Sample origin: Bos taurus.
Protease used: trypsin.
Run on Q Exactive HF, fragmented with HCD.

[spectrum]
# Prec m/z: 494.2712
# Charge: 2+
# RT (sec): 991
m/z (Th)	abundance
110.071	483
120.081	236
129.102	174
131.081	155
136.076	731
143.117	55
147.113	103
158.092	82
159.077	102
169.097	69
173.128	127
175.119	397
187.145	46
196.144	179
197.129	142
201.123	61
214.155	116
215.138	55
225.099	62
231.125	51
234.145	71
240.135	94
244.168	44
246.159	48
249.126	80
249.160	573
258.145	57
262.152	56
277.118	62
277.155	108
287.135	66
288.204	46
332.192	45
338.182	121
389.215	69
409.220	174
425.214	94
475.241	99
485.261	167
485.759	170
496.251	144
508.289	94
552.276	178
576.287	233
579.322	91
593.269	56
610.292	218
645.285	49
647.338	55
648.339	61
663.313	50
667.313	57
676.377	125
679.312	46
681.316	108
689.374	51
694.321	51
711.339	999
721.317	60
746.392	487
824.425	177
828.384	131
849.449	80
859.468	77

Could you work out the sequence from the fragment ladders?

Taking the precursor at m/z 494.2712 with its charge of 2+, we get a neutral mass of 986.528 Da.

With water plus a proton (19.018) as the starting point, the y ladder from the C-terminus reads:
y1 175.119: +156.101 = R
y2 338.182: +163.063 = Y
y3 475.241: +137.059 = H
y4 576.287: +101.046 = T
y5 689.374: +113.087 = L/I
y6 746.392: +57.018 = G
y7 859.468: +113.076 = L/I
From the final y ion to the whole peptide (MH+): 128.07 = Q

The peptide matched here is QLGLTHYR; its mass is calculated as 986.530 Da. The mass differences alone cannot distinguish L from I.

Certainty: confident, 99%
Ions assigned: imm. H at 110.071 | imm. Y at 136.076 | y1-NH3+ at 158.092 | y1+ at 175.119 | a2+ at 214.155 | y2+ at 338.182 | y3+ at 475.241 | p-H2O++ at 485.261 | p-NH3++ at 485.759 | y4+ at 576.287 | y5+ at 689.374 | y6+ at 746.392 | y7+ at 859.468
Probably mixed in: KHNNC(cam)MASHLTPAVYAR (4+), giving y3+ at 409.220 | y4+ at 508.289 | y5+ at 579.322 | y6+ at 676.377